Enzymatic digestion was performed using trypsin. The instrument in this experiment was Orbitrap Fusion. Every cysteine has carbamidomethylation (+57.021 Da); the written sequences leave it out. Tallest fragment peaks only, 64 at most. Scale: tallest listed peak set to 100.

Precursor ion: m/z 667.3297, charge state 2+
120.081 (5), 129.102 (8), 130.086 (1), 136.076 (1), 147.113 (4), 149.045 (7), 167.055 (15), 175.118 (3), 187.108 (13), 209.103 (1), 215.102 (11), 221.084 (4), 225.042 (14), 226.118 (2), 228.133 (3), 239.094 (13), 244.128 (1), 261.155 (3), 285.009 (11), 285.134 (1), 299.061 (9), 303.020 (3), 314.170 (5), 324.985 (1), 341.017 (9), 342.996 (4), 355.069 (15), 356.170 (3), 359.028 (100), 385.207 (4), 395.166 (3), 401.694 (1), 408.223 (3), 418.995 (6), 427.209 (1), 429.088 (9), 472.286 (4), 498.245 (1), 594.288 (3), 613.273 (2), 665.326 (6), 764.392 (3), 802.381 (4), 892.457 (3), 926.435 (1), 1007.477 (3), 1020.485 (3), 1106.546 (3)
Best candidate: DVVAFHAADFNK
Probability: 99%
Elemental formula: C61H88N16O18
Precursor error: -1.1 ppm
Explained intensity: 25%
Backbone bonds with an ion: 9 of 11
Measured neutral mass: 1332.645 Da
Peak annotations: 147.113 -> y1; 261.155 -> y2; 408.223 -> y3; 594.288 -> y5; 665.326 -> y6; 802.381 -> y7; 401.694 -> y7++; 1020.485 -> y9; 215.102 -> b2; 314.170 -> b3; 385.207 -> b4; 926.435 -> b9; 129.102 -> y1-H2O; 130.086 -> y1-NH3; 244.128 -> y2-NH3; 187.108 -> a2; 356.170 -> internal AFH; 395.166 -> internal HAAD; 427.209 -> internal AFHA; 120.081 -> F immonium